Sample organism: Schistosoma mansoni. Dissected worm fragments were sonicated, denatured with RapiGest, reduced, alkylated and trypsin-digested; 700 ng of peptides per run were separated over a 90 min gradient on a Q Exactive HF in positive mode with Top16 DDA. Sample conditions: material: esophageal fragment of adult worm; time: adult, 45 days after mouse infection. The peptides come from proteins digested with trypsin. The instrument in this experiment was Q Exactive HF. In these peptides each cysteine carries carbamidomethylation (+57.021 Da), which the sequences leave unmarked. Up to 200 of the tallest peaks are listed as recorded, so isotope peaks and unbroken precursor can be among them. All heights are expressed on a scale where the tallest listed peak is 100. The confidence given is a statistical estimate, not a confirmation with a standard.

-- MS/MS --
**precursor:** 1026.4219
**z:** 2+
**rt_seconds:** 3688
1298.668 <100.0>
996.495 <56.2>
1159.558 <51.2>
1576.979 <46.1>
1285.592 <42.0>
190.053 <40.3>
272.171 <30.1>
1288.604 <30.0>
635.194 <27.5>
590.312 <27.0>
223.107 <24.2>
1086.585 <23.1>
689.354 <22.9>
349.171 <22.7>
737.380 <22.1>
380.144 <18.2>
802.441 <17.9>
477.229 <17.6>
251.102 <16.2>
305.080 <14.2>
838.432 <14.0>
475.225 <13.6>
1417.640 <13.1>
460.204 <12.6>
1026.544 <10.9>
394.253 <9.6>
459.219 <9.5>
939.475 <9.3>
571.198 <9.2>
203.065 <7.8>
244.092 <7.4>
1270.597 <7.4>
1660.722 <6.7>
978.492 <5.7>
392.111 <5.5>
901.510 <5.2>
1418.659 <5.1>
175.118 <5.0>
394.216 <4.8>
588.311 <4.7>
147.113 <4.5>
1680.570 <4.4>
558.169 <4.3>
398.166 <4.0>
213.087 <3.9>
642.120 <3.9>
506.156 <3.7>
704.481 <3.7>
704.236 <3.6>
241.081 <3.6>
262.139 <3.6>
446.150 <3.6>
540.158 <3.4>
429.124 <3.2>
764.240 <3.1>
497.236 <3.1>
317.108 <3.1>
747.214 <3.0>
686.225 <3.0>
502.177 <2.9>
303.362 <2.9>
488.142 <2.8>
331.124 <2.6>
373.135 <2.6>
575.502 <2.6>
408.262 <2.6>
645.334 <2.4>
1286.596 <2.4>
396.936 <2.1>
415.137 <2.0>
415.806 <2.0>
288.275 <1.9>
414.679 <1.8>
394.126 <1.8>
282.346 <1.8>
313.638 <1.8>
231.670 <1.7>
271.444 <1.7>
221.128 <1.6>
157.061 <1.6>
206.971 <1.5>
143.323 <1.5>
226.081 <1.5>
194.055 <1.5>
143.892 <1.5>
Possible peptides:
- [+42.0106]-M[+15.9949]DSNEEEYGTTFLQSDK, firm
Molecular formula: C85H126N20O37S | Theoretical neutral mass: 2050.8313 Da | Precursor error: -1.0 ppm | Share of listed intensity explained: 49% | Bonds covered: 16 of 16 | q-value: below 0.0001 | From protein: Amino acid transporter (A0A3Q0KCR1) | Position in protein: 1-17 | Taxon: Schistosoma mansoni | Order not shown by the fragments: none
Fragment assignments: 996.495 y9; 1159.558 y10; 190.053 b1; 1288.604 y11; 635.194 b5; 590.312 y5; 349.171 y3; 737.380 y6; 477.229 y4; 305.080 b2; 838.432 y7; 1417.640 y12; 460.204 y4-NH3; 459.219 y4-H2O; 939.475 y8; 571.198 b5-CH4SO; 203.065 internal DS; 244.092 internal NE; 1270.597 y11-H2O; 1660.722 y14; 978.492 y9-H2O; 392.111 b3; 147.113 y1; 506.156 b4; 241.081 b2-CH4SO; 262.139 y2; 446.150 internal DSNE; 764.240 b6; 317.108 internal DSN; 747.214 b6-NH3; 502.177 internal NEEE; 488.142 b4-H2O; 331.124 internal SNE; 373.135 internal NEE; 226.081 internal NE-H2O